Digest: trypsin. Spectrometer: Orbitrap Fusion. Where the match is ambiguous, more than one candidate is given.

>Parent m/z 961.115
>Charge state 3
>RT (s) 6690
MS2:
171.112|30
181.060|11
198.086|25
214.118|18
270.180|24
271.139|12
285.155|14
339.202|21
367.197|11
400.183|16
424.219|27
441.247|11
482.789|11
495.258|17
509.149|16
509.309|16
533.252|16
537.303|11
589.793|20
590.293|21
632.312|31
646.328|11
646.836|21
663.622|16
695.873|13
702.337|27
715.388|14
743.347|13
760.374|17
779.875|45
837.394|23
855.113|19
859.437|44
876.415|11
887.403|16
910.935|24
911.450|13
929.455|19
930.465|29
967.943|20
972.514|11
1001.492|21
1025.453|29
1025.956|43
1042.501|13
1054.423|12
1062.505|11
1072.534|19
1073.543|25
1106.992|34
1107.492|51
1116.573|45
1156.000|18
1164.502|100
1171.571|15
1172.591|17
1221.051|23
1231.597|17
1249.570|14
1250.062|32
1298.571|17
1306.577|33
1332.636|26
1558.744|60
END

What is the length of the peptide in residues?
Its length is 26 residues.

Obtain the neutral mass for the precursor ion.
2880.323 Da, obtained as 3 × (m/z − 1.00728).

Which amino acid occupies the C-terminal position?
The residue is lysine (K).

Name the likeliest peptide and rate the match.
GIVNGIDYDDFNPETDGSIVQHYNAK
Probability correct: 99%

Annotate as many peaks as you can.
b2 171.112, int. VN 214.118, b3 270.180, int. VNG 271.139, int. NGI 285.155, b4-NH3 367.197, int. NGID 400.183, b5-NH3 424.219, b5 441.247, y4 495.258, int. DYDD 509.149, b6-NH3 537.303, y5 632.312, y6-NH3 743.347, y6 760.374, y14²⁺ 779.875, y7 859.437, y17²⁺ 967.943, y8 972.514, y18²⁺ 1025.453, y18²⁺ 13C 1025.956, y19²⁺ 1106.992, y19²⁺ 13C 1107.492, y10 1116.573, y20-NH3²⁺ 1156.000, y20²⁺ 1164.502, y21²⁺ 1221.051, y11 1231.597, y22²⁺ 1249.570, y22²⁺ 13C 1250.062, y23²⁺ 1306.577, y12 1332.636, y14 1558.744

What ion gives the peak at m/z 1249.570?
Identity of m/z 1249.570: y22²⁺ - the last 22 residues (GIDYDDFNPETDGSIVQHYNAK), charge 2+.

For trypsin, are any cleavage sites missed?
It has none.

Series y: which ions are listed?
y4, y5, y6, y7, y8, y10, y11, y12, y14, y17, y18, y19, y20, y21, y22 and y23.

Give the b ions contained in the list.
b2, b3 and b5.